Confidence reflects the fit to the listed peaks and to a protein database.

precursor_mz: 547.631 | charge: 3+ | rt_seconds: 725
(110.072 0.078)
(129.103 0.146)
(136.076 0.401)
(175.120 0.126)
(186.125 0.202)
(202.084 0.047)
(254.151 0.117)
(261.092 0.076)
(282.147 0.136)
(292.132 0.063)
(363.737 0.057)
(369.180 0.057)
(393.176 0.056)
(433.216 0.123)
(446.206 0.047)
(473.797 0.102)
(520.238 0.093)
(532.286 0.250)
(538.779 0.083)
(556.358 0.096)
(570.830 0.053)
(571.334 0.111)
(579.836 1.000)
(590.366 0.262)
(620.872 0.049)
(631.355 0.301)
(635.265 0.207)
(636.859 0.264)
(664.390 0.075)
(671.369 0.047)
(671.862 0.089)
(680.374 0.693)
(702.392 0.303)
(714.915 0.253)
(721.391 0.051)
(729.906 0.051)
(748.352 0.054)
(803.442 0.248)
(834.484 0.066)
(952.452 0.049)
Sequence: [Gln->pyro-Glu]-QAVSNPDRTVSSIKR (high, 99%)
Modifications: cyclisation to pyroglutamate on the N-terminus | Chemical formula: C68H117N23O24 | Intensity explained: 48% | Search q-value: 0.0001 | Source protein: Chaperone protein DnaK (dnaK, A0A8S0WDN3) | Species: Acididesulfobacillus acetoxydans | Precursor neutral mass: 1639.871 Da | Order taken from the database: Q1-A2, P6-D7, R8-T9, S11-K14
Peak identities: 579.84 (y10^2) | 680.37 (y12^2) | 636.86 (y11^2) | 590.37 (y5) | 282.15 (b3) | 175.12 (y1) | 254.15 (a3) | 473.80 (y8^2) | 671.86 (y12-NH3^2) | 369.18 (b4) | 570.83 (y10-H2O^2) | 729.91 (y13^2) | 721.39 (y13-NH3^2) | 952.45 (b9) | 202.08 (SN internal) | 671.37 (y12-H2O^2)

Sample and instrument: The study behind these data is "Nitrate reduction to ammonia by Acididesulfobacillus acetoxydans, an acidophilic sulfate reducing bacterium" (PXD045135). The sample under study is from Acididesulfobacillus acetoxydans. The sample: strain: DSM 29876; material: cells; medium: anoxic basal medium with glycerol and yeast extract; time: mid-exponential phase; treatment: sulfate as electron acceptor (20 mM sulfate). For digestion, trypsin was used. How were the spectra acquired? On Orbitrap Exploris 480, using HCD.